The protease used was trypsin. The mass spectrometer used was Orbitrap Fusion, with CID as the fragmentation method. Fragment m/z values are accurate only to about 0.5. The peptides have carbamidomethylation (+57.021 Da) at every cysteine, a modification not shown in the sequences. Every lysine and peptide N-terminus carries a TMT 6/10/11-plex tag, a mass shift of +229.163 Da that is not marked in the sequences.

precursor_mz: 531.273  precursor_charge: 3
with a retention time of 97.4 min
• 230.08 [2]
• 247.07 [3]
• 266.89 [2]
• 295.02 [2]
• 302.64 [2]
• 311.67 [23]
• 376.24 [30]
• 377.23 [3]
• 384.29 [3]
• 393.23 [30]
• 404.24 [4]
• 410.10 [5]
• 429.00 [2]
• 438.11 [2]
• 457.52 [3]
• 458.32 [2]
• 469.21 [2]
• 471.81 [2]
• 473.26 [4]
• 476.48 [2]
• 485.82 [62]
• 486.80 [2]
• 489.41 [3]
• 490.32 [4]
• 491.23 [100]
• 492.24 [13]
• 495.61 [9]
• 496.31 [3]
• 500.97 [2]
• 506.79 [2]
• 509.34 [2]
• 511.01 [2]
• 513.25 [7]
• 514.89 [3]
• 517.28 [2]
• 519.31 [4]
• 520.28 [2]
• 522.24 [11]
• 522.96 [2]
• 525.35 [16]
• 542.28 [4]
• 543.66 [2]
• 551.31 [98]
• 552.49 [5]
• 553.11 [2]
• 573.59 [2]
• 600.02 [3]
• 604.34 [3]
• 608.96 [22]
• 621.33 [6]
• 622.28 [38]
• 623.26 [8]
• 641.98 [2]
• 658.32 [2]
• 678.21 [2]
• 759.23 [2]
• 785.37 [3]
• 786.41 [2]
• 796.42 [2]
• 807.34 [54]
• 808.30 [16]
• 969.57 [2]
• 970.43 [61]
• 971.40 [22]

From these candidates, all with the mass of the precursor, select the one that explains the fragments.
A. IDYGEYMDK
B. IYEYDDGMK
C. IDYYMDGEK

A
Matched b and y ions per candidate: 13 for A, 3 for B and 7 for C.

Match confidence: 99%
Assignments: 311.67 -> y3++, 376.24 -> y1, 377.23 -> y1 isotope, 393.23 -> y4++, 404.24 -> b5++, 473.26 -> y2-H2O, 485.82 -> b6++, 491.23 -> y2, 492.24 -> y2 isotope, 525.35 -> precursor-H2O+++, 542.28 -> b7-H2O++, 551.31 -> b7++, 608.96 -> b8++, 621.33 -> b3, 622.28 -> y3, 623.26 -> y3 isotope, 678.21 -> b4, 785.37 -> y4, 786.41 -> y4 isotope, 807.34 -> b5, 808.30 -> b5 isotope, 970.43 -> b6